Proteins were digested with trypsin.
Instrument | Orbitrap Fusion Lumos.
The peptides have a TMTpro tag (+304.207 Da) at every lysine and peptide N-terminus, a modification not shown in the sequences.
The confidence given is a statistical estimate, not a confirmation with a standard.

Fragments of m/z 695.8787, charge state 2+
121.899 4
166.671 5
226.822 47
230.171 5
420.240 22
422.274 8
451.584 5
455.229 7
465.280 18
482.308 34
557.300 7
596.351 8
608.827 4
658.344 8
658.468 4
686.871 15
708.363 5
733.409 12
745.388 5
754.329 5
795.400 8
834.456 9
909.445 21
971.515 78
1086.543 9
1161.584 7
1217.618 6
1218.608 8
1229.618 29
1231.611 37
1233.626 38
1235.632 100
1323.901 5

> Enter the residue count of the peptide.
Its length is 9 residues.

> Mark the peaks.
b1 (420.240) | b5^2+ (455.229) | y4-NH3 (465.280) | y4 (482.308) | b2 (557.300) | y5 (596.351) | b8^2+ (608.827) | b3 (658.344) | precursor-H2O^2+ (686.871) | y6 (733.409) | b4 (795.400) | y7 (834.456) | b5 (909.445) | y8 (971.515)

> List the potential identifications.
DHTHNPPIR
Posterior probability: 0.99
Other candidates: none

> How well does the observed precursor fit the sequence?
-0.7 ppm, based on a calculated m/z of 695.8792.

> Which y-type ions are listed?
y4, y5, y6, y7 and y8.